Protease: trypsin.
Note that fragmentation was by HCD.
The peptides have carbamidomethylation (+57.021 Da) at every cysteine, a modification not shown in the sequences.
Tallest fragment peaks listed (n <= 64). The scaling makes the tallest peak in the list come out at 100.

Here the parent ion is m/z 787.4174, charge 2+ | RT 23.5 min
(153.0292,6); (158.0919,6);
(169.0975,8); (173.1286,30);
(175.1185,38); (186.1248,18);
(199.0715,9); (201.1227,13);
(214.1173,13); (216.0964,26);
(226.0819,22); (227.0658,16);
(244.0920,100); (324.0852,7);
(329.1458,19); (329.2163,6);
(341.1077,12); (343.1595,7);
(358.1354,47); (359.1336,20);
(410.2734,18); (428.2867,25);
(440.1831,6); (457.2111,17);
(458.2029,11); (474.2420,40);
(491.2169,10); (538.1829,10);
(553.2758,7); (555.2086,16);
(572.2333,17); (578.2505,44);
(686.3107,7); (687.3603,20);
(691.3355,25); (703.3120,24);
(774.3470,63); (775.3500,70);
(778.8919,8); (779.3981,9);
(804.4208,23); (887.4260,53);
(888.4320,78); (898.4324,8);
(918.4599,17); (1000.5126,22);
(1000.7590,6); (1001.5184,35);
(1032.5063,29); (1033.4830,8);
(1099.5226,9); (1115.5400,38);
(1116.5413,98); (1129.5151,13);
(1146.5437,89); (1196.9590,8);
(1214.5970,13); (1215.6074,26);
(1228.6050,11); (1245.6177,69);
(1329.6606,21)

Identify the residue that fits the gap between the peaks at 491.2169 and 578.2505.
The residue matching the gap of 87.0336 is serine (S), residue mass 87.0320.

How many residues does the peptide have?
The peptide has 14 residues.

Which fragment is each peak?
- 175.1185: y(1) +R
- 491.2169: y(4) +SND
- 578.2505: y(5) +S
- 691.3355: y(6) +I
- 804.4208: y(7) +L
- 918.4599: y(8) +N
- 1032.5063: y(9) +N
- 1146.5437: y(10) +N
- 1245.6177: y(11) +V
- 687.3603: y(12)++ +K
- 201.1227: b(2) +SL
- 329.2163: b(3) +K
- 428.2867: b(4) +V
- 158.0919: y(1)-NH3
- 1129.5151: y(10)-NH3
- 1228.6050: y(11)-NH3
- 410.2734: b(4)-H2O
- 173.1286: a(2)
- 778.8919: p-NH3++
- 779.3981: p-NH3++ M+1

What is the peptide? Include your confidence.
SLKVNNNLISSNDR, confident, 99%
Further peaks fit a co-eluting peptide: NENVDIIANDQGNR/2 at m/z 786.37, with b(2) 244.0920, b(3) 358.1354, y(4) 474.2420, b(5) 572.2333, y(6) 703.3120, y(7) 774.3470, y(8) 887.4260, y(9) 1000.5126, y(10) 1115.5400